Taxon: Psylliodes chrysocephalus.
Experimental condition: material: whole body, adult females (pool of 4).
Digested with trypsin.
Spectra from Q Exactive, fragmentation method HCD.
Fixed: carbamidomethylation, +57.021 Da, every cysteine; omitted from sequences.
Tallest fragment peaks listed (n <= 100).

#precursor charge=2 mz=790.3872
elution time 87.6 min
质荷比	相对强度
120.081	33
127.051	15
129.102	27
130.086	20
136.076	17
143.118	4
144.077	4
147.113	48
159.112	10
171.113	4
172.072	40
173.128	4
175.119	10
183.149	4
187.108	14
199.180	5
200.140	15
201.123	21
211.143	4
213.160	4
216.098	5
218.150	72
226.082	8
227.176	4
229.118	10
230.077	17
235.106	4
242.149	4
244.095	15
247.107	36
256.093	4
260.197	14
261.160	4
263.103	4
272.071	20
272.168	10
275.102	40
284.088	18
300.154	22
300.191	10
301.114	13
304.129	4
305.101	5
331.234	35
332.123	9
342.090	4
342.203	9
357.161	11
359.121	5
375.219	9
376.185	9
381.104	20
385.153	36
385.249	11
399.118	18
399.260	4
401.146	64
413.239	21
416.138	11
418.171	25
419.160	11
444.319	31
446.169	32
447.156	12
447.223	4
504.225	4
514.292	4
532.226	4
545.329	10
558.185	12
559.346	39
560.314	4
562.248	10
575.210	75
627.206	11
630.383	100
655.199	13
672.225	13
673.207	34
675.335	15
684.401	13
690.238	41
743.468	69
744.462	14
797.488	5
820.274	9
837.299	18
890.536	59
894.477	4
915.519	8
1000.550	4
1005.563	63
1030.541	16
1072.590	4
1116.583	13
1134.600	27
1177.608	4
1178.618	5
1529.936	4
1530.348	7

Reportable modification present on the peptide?
Yes. What should be reported: cyclisation to pyroglutamate on the N-terminus.

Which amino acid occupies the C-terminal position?
K, that is, lysine.

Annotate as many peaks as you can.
{"120.081": "imm F", "129.102": "y1-H2O+", "130.086": "y1-NH3+", "136.076": "imm Y", "144.077": "GN-CO internal", "147.113": "y1+", "172.072": "GN internal", "199.180": "LI-CO internal", "200.140": "y2-H2O+", "201.123": "y2-NH3+", "216.098": "NE-CO internal", "218.150": "y2+", "226.082": "NE-H2O internal", "227.176": "LI internal", "229.118": "DL internal", "235.106": "DF-CO internal", "244.095": "NE internal", "247.107": "a2+", "261.160": "FL internal", "263.103": "DF internal", "275.102": "b2+", "300.154": "LAD internal", "301.114": "GNE internal", "304.129": "a3+", "331.234": "y3+", "332.123": "b3+", "342.203": "DLI internal", "359.121": "NED internal", "376.185": "DFL internal", "413.239": "LADL internal", "416.138": "GNED internal", "418.171": "a4+", "444.319": "y4+", "446.169": "b4+", "447.223": "DFLA internal", "558.185": "b5-NH3+", "559.346": "y5+", "575.210": "b5+", "630.383": "y6+", "672.225": "b6-H2O+", "673.207": "b6-NH3+", "690.238": "b6+", "743.468": "y7+", "820.274": "b7-NH3+", "837.299": "b7+", "890.536": "y8+", "1005.563": "y9+", "1134.600": "y10+"}

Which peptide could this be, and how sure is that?
[Gln->pyro-Glu]-QYGNEDFLADLIAK (very strong)